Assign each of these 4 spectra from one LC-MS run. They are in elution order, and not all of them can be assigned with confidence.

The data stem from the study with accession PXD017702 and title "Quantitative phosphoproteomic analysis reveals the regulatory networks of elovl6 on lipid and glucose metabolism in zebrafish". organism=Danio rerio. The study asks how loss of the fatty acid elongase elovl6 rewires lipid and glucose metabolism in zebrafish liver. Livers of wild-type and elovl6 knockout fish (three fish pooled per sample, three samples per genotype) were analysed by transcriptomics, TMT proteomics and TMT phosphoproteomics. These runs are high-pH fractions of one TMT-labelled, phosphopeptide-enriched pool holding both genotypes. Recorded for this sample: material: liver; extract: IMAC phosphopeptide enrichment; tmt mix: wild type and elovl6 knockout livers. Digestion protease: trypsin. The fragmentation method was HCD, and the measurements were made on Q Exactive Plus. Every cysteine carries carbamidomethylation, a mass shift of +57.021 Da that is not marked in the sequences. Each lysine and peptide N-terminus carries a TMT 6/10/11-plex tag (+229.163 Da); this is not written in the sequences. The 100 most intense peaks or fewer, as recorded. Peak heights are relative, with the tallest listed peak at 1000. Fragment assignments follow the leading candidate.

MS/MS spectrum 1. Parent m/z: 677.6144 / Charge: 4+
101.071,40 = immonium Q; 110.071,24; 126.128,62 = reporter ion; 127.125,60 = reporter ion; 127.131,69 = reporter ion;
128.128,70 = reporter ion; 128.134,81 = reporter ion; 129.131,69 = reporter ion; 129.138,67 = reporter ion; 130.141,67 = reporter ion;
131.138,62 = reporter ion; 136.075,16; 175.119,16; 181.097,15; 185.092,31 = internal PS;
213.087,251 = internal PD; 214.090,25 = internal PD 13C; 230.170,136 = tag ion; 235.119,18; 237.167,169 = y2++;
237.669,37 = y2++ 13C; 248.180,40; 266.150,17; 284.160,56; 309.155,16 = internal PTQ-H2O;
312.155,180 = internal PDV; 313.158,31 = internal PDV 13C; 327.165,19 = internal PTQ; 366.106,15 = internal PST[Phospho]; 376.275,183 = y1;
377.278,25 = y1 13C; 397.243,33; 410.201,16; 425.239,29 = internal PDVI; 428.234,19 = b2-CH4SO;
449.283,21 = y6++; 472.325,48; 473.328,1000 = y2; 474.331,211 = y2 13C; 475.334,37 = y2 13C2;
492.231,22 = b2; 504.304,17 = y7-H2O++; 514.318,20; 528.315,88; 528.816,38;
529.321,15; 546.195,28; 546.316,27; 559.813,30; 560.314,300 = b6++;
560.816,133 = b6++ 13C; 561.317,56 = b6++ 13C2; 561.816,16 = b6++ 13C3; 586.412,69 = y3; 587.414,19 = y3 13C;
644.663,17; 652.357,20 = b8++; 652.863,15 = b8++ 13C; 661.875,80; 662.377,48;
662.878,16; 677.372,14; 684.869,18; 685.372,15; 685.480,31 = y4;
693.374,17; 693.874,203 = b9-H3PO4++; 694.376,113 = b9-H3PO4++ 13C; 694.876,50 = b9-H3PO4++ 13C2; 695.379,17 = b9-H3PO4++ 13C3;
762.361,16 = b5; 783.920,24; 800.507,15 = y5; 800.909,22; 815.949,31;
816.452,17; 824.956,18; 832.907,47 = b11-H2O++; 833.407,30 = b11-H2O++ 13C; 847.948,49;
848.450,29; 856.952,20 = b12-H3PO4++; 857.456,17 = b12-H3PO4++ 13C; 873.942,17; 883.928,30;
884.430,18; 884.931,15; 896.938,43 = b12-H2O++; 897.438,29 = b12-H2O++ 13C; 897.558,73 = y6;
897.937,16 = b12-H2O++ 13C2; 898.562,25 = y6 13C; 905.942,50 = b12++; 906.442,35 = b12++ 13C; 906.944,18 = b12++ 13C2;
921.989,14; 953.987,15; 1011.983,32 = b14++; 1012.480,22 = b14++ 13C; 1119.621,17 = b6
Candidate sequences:
1) M[Oxidation]DAAQKPST[Phospho]PTQPDVIPK | 0.90
2) M[Oxidation]DAAQKPS[Phospho]TPTQPDVIPK | 0.10
Too few site-determining ions to place the modification firmly.
Monoisotopic mass: 2706.4272 Da
From protein: MAP7 domain-containing protein 1a isoform X1 (map7d1a, A0AB32T9H0)
Residues: 56-73
Protein's organism: Danio rerio

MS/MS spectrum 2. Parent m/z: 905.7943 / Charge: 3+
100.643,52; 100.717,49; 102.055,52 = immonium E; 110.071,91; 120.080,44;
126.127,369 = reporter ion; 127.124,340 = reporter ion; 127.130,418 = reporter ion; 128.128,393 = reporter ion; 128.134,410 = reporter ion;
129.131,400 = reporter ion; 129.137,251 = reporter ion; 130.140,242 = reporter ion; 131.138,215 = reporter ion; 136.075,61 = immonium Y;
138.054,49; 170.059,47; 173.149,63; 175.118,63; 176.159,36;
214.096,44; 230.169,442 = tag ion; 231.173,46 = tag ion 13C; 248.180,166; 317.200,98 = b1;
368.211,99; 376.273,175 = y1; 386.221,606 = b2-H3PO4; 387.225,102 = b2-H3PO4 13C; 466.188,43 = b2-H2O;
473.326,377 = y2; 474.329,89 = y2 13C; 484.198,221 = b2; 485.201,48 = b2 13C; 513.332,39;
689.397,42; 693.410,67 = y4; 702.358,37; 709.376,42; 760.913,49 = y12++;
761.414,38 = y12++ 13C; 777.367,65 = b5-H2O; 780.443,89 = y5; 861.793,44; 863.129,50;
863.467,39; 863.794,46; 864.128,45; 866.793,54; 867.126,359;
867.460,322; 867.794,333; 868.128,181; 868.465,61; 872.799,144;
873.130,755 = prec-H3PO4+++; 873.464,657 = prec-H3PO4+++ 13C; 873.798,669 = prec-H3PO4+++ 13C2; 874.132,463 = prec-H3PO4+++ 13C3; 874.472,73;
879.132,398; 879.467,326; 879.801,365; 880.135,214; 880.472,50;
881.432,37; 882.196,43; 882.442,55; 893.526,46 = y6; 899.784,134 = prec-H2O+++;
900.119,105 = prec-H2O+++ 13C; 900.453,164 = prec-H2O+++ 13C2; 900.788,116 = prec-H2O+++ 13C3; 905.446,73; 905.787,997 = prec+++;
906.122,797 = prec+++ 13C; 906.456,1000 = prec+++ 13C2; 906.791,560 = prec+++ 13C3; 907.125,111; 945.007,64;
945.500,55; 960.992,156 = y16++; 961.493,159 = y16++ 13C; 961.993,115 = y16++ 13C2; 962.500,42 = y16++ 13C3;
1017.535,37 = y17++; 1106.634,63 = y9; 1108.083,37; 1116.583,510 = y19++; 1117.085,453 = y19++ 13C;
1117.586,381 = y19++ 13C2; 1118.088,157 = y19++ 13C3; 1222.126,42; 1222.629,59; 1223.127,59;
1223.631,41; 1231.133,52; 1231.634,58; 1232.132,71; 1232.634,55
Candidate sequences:
1) SS[Phospho]PTLPSSEREEGGVLSGYPK | 0.99
Monoisotopic mass: 2714.3570 Da
From protein: Lysine-specific demethylase (kdm3b, A0A8M2BKX2)
Residues: 428-448
Protein's organism: Danio rerio

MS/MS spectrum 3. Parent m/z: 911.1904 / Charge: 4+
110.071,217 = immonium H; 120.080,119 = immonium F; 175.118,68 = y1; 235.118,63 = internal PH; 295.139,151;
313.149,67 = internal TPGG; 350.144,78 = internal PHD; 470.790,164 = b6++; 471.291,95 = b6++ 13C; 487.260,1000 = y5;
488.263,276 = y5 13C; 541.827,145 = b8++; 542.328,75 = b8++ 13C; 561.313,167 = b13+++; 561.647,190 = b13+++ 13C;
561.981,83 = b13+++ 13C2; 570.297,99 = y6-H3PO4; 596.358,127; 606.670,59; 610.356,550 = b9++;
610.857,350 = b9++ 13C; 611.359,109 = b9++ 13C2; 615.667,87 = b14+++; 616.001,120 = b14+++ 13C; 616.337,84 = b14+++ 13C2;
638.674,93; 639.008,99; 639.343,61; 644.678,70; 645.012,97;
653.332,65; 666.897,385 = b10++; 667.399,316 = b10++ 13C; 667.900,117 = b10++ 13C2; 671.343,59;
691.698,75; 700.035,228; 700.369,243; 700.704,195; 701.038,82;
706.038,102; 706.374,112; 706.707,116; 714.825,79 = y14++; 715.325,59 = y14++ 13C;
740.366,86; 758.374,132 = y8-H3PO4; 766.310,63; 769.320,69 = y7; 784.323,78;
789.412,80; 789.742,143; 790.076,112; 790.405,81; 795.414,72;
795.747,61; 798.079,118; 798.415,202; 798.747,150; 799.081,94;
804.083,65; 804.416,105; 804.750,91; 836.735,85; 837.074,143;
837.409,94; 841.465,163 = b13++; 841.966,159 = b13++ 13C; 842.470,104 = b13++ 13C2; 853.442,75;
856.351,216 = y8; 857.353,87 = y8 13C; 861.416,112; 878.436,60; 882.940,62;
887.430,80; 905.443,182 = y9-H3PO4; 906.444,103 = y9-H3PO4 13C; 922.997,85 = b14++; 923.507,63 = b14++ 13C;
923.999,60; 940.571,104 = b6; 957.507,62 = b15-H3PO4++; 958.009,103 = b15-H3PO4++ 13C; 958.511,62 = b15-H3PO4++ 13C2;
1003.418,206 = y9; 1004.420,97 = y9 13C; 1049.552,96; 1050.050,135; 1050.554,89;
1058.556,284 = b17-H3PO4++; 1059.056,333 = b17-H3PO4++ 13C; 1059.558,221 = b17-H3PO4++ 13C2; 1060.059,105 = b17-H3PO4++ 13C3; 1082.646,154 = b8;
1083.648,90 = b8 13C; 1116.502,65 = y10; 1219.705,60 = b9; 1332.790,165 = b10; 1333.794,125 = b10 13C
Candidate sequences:
1) RVILNDAAHLPHDYS[Phospho]TTPGGTLFSTT[Phospho]PGGTR | 0.45
2) RVILNDAAHLPHDYSTT[Phospho]PGGTLFSTT[Phospho]PGGTR | 0.35
3) RVILNDAAHLPHDYST[Phospho]TPGGTLFSTT[Phospho]PGGTR | 0.15
Too few site-determining ions to place the modification firmly.
From protein: Eukaryotic translation initiation factor 4E-binding protein 1 (eif4ebp1, Q6PFS8)
Residues: 18-48
Protein's organism: Danio rerio

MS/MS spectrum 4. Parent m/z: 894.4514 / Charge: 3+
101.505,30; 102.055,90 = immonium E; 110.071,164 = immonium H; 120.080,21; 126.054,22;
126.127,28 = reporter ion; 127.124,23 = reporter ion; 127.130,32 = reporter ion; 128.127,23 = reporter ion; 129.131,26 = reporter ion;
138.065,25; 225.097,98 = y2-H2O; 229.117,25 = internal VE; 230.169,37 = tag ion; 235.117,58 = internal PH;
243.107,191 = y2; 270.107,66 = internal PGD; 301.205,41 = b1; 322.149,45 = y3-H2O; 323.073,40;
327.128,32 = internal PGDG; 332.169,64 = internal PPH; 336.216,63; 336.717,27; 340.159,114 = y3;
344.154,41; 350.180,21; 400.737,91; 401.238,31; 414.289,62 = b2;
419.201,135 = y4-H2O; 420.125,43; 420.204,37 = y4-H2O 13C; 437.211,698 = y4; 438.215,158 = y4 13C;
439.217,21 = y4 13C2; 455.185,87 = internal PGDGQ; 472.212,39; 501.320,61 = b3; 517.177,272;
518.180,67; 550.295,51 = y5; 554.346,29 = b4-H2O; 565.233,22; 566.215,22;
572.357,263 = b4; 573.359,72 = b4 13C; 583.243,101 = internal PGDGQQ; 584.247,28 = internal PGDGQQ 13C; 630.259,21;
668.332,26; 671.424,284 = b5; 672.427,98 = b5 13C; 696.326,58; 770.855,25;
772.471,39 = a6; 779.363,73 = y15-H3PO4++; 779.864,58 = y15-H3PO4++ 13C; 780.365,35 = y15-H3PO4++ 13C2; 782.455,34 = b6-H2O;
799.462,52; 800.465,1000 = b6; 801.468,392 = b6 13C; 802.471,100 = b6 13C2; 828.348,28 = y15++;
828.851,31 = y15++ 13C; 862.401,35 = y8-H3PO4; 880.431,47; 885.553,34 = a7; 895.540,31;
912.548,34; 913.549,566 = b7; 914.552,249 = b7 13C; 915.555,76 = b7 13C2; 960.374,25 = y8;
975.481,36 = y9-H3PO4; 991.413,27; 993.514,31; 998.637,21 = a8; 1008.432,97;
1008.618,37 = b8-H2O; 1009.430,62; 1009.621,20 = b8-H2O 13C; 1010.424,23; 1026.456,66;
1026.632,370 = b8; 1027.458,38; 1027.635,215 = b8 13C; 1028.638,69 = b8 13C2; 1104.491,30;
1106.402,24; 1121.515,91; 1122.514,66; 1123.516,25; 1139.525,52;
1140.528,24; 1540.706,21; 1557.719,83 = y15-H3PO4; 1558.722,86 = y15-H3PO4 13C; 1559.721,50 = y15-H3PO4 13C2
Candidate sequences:
1) ALSAVEILPGDGQQLS[Phospho]QDLPPHS | 0.98
Monoisotopic mass: 2680.3312 Da
From protein: Nucleobindin-2b isoform X1 (nucb2b, A0AC58HSM8)
Residues: 408-430
Protein's organism: Danio rerio